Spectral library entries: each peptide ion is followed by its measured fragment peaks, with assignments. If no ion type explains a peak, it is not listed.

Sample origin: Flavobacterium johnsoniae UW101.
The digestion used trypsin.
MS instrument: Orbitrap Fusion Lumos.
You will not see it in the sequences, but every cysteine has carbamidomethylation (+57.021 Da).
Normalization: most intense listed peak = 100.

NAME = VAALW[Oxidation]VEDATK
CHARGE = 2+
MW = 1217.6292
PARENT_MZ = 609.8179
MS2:
171.112 (100) "b2"
242.149 (77) "b3"
662.333 (63) "y6"
864.407 (55) "y7"
143.117 (49) "a2"
846.396 (41) "y7-H2O"
563.265 (37) "y5"
1048.526 (31) "y9"
977.489 (29) "y8"
129.101 (27) "y1-H2O"
434.223 (24) "y4"
147.112 (23) "y1"
319.196 (21) "y3"
157.133 (16) "internal AL-CO"
1119.565 (13) "y10"
248.159 (13) "y2"
423.702 (13) "y7-H2O++"
316.165 (12) "internal LW[Oxidation]"
130.085 (10) "y1-NH3"
274.154 (10) "internal W[Oxidation]V-CO"
302.148 (9) "internal W[Oxidation]V"
387.202 (9) "internal ALW[Oxidation]"
545.255 (8) "y5-H2O"
432.706 (7) "y7++"
546.219 (5) "internal W[Oxidation]VED"
185.128 (5) "internal AL"
230.148 (4) "y2-H2O"
557.304 (4) "b5"
Certainty: 90%